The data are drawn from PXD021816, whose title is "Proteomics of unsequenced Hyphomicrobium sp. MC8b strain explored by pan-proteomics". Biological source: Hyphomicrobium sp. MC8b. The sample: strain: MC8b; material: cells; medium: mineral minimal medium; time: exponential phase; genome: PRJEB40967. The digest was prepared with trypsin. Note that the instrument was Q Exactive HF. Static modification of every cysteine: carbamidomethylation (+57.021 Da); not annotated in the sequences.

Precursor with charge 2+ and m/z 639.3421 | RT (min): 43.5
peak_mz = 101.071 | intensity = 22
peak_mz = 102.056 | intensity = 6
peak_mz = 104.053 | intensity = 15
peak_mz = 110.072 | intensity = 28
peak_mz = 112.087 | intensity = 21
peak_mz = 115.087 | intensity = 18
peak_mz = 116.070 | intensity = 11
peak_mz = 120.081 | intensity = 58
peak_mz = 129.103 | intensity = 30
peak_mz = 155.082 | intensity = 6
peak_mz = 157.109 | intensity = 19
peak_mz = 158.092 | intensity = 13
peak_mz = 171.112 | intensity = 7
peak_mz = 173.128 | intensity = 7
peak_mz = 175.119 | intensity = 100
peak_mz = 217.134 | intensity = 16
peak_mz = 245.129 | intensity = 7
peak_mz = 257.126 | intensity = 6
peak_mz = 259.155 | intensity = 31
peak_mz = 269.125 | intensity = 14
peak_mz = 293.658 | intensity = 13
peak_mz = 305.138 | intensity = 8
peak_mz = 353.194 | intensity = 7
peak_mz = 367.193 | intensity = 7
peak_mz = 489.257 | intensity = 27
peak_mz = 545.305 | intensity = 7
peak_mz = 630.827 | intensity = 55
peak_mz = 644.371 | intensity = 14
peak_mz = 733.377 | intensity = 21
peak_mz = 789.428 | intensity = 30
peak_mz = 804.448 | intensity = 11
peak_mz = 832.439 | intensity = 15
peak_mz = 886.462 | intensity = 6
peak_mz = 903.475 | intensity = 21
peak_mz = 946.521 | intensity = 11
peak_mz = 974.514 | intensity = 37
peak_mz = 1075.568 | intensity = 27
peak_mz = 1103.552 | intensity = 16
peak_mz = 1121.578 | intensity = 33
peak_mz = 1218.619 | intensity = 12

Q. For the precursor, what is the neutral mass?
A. 1276.670 Da = 2 × (m/z − 1.00728).

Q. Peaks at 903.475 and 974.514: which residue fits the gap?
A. The gap amounts to 71.039; the matching residue is alanine (A) at residue mass 71.037.

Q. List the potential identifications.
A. RFANPFVAAER, 99%

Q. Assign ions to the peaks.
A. 102.06 (imm E) | 112.09 (imm R-NH3) | 120.08 (imm F) | 157.11 (y1-H2O) | 158.09 (y1-NH3) | 171.11 (VA internal) | 175.12 (y1) | 217.13 (PF-CO internal) | 245.13 (PF internal) | 293.66 (b5^2) | 367.19 (b6^2) | 489.26 (b4) | 545.31 (y5) | 630.83 (precursor-NH3^2) | 733.38 (b6) | 789.43 (y7) | 804.45 (a7) | 832.44 (b7) | 886.46 (b8-NH3) | 903.48 (b8) | 946.52 (a9) | 974.51 (b9) | 1075.57 (a10) | 1103.55 (b10) | 1121.58 (y10)